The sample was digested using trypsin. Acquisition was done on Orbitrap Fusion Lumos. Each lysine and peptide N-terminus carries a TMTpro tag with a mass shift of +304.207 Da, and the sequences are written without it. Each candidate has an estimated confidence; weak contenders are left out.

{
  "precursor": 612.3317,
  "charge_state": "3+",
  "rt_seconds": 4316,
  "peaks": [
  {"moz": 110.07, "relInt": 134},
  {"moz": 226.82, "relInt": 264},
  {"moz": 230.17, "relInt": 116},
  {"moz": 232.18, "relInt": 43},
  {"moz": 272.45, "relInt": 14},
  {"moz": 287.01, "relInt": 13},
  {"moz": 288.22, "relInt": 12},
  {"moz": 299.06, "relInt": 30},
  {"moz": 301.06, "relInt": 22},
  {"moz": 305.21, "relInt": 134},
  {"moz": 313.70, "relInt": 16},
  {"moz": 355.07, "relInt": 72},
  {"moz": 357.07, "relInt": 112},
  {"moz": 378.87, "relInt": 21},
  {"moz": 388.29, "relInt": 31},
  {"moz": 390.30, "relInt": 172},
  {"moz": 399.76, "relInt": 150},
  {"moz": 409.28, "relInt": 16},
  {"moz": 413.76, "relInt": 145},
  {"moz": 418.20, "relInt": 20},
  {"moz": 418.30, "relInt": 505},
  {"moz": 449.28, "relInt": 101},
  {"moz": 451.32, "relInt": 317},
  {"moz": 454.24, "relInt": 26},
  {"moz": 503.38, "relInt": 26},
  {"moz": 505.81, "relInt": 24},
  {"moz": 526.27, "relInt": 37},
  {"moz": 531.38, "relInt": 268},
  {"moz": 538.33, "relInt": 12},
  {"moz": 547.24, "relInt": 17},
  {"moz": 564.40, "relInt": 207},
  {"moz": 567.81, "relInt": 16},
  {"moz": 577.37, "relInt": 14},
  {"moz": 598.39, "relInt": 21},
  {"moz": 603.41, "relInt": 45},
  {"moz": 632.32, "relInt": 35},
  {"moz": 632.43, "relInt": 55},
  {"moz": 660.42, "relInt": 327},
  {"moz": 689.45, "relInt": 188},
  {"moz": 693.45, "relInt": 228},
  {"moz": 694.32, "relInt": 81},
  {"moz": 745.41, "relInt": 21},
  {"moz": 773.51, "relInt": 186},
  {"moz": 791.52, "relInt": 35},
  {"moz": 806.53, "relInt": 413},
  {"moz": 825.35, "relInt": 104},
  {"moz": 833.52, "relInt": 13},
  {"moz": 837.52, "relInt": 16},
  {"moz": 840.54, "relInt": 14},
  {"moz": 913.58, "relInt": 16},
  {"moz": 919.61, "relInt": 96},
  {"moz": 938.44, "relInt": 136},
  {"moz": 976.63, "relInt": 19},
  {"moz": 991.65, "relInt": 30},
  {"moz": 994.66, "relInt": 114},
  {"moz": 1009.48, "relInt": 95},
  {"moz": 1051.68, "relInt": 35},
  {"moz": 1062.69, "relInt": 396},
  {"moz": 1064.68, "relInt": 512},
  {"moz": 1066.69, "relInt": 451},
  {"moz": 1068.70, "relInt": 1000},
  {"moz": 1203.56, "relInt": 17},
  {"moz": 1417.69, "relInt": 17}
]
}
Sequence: ILTGHALMFEQDR
Probability: 0.99
Modifications: only the fixed ones
Chemical formula: C75[13C]7H132N20[15N]2O23S
Error: +0.0 ppm
Explained intensity: 29%
Bonds covered: 10 of 12
Assignments: 418.20 y3; 547.24 y4; 694.32 y5; 825.35 y6; 938.44 y7; 1009.48 y8; 1203.56 y10; 1417.69 y12; 418.30 b1; 531.38 b2; 632.43 b3; 689.45 b4; 413.76 b5 2+; 449.28 b6 2+; 505.81 b7 2+; 390.30 a1; 503.38 a2; 110.07 imm(H); 305.21 cleaved tag